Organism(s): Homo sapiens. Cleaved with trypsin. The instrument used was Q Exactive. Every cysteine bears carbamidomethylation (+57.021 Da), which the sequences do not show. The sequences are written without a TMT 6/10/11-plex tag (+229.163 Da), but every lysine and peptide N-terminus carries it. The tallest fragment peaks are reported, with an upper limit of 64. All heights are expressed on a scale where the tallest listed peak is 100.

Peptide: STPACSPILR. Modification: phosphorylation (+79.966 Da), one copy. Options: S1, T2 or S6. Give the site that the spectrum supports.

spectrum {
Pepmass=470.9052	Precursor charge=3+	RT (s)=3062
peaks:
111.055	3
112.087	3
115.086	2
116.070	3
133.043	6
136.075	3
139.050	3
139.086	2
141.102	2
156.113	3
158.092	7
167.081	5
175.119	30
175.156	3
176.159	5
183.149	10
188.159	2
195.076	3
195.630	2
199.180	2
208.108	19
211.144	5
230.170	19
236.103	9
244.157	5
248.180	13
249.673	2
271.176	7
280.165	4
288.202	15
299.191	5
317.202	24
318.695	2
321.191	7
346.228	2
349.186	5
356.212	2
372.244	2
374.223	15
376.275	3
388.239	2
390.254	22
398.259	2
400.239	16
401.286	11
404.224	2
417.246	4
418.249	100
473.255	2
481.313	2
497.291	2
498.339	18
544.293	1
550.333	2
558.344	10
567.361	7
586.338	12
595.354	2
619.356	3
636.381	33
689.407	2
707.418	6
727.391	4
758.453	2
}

The modification must be on S6, not on T2, to fit b2 at 418.249 and b4 at 586.338. Localization to S6 is in line with b1 at 317.202, b2 at 418.249 and b4 at 586.338; localization to S1 is not. With the modification at S6, the peptide reads STPACS(ph)PILR.

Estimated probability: 0.99
Peaks accounted for:
- y1, 175.12
- y2, 288.20
- y3, 401.29
- y4, 498.34
- y4++, 249.67
- b1, 317.20
- b2, 418.25
- b4, 586.34
- y1-NH3, 158.09
- y2-NH3, 271.18
- y4-NH3, 481.31
- y5-H3PO4, 567.36
- y6-H3PO4, 727.39
- b2-H2O, 400.24
- b3-H2O, 497.29
- a2, 390.25
- a4, 558.34
- int. PI-CO, 183.15
- int. PI, 211.14
- imm. R-NH3, 112.09
- imm. C(cam), 133.04
- cleaved tag, 230.17